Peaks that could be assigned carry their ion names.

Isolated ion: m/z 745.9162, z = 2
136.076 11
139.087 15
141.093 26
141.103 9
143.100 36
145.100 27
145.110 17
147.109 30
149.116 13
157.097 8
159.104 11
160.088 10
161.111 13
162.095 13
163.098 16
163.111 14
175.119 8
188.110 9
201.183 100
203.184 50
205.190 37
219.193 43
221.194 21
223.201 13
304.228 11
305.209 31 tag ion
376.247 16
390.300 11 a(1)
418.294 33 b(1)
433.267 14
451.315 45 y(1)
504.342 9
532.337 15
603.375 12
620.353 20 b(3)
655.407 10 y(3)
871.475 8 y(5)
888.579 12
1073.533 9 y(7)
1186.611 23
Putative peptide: (+304.21)-ISDSEGFK(+304.21) (95%)
Mods: an iTRAQ 8-plex tag on the N-terminus and an iTRAQ 8-plex tag on K8; Formula: C52[13C]14H107N15[15N]2O21; Share of listed intensity explained: 20%; Backbone bonds with an ion: 4 of 7; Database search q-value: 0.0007; Protein: Splicing factor, proline- and glutamine-rich (SFPQ, P23246); Residues: 272-279; Stretches of unproven order: S2-D3, S4-E5, G6-F7

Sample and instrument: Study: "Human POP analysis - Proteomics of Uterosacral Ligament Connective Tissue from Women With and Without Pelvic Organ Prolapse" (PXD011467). The biological material was derived from Homo sapiens. The study looks for proteins that differ in uterosacral ligament connective tissue between women with pelvic organ prolapse and control women. Tissue from four prolapse patients and four controls was labelled with iTRAQ, and the labelled samples were pooled and analysed together; candidates were checked by western blot. Experimental condition: material: uterosacral ligament connective tissue. Digestion of the proteins employed trypsin. For these measurements the instrument was Q Exactive.